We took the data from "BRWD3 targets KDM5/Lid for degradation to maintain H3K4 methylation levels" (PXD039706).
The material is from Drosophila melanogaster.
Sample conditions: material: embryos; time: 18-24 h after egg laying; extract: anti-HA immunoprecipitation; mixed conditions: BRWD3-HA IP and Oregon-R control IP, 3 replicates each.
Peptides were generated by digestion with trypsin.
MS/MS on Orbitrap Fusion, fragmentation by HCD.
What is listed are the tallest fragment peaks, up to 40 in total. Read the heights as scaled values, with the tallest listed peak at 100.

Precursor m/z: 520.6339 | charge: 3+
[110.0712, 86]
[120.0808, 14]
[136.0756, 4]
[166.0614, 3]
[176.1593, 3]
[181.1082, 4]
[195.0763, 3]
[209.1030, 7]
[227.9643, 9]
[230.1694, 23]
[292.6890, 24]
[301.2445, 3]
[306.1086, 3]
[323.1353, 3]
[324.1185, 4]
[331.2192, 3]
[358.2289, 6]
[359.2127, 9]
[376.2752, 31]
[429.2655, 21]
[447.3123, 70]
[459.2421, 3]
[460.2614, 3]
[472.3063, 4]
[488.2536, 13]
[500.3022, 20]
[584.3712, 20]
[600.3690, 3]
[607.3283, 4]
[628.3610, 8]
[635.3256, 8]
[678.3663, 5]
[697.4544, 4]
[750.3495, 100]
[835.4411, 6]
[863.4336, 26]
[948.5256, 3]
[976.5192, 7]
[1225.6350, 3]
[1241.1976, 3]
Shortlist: {"[TMT6plex]-EEFDLLHAK[TMT6plex]": "99%"}
Chemical formula: C66[13C]8H116N14[15N]2O20; Monoisotopic mass: 1558.8761 Da; Precursor mass error: +2.4 ppm; Backbone bonds with an ion: 8 of 8; Source protein: Translation initiation factor eIF2B subunit beta (eIF2Bbeta, O76863); Protein positions: 84-92; Order taken from the database: none
Marked peaks: b4 at 750.3495, Imm-H at 110.0712, y2 at 447.3123, y1 at 376.2752, b5 at 863.4336, y3^2 at 292.6890, whole tag at 230.1694, y3 at 584.3712, Imm-F at 120.0808, b2 at 488.2536, b1 at 359.2127, b3 at 635.3256, b6 at 976.5192, HA internal at 209.1030, a5 at 835.4411, HA-CO internal at 181.1082, a3 at 607.3283, y4 at 697.4544, a2 at 460.2614, a6 at 948.5256, a1 at 331.2192